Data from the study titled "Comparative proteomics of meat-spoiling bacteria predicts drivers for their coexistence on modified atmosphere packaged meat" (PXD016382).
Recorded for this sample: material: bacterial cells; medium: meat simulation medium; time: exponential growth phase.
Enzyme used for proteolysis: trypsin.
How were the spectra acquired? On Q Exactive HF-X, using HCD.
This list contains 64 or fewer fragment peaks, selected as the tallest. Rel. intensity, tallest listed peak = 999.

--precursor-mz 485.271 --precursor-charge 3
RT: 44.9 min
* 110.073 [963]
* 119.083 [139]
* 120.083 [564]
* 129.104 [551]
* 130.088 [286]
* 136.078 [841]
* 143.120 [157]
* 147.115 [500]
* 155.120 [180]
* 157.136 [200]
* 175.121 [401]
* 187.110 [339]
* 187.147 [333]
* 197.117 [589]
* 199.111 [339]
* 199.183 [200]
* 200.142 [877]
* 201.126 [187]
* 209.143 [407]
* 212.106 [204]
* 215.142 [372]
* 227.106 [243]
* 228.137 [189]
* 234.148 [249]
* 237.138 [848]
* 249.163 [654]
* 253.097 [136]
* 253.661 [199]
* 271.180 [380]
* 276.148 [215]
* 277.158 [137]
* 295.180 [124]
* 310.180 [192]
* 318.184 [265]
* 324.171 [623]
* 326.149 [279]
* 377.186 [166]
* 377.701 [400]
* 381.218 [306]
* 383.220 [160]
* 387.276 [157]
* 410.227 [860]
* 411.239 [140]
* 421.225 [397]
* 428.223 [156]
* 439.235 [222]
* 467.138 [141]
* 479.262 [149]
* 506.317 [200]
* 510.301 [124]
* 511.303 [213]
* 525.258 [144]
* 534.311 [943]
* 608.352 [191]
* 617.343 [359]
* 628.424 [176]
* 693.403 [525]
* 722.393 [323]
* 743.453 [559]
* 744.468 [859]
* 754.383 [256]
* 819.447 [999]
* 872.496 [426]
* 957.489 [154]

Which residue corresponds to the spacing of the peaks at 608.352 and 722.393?
The observed gap, 114.041, agrees with the residue mass of asparagine (N), 114.043.

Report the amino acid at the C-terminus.
Lysine, symbol K.

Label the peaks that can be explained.
* 147.115 = y1
* 234.148 = y2
* 381.218 = y3
* 608.352 = y5
* 722.393 = y6
* 819.447 = y7
* 410.227 = y7^2
* 237.138 = b2
* 324.171 = b3
* 421.225 = b4
* 534.311 = b5
* 318.184 = b6^2
* 129.104 = y1-H2O
* 130.088 = y1-NH3
* 617.343 = b6-H2O
* 209.143 = a2
* 506.317 = a5
* 187.110 = VS internal
* 187.147 = IT-CO internal
* 199.111 = TP internal
* 200.142 = NL-CO internal
* 212.106 = PN internal
* 215.142 = IT internal
* 228.137 = NL internal
* 326.149 = PNN internal
* 439.235 = PNNL internal
* 110.073 = imm H
* 120.083 = imm F

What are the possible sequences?
HVSPITPNNLFSK (0.99)

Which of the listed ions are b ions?
b2, b3, b4, b5 and b6.

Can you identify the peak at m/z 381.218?
m/z: 381.218 | Ion: y3 | Description: the last 3 residues (FSK), charge 1+